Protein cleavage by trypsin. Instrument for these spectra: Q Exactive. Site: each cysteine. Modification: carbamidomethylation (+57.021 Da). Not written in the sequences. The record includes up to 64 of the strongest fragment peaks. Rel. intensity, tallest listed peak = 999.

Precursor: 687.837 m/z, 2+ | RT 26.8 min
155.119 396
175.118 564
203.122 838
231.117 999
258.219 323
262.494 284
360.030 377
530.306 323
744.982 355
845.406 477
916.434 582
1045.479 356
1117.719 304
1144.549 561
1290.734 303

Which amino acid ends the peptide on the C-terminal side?
R, arginine.

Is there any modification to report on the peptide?
No, nothing to report.

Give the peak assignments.
ion	m/z
y1+ +R	175.118
y5+	530.306
y8+ +ADE	845.406
y9+ +A	916.434
y10+ +E	1045.479
y11+ +V	1144.549
b2+ +VM	231.117
a2+	203.122

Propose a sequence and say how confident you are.
1. VMVEAADEGVAQR 0.99

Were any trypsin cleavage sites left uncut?
Missed sites: 0.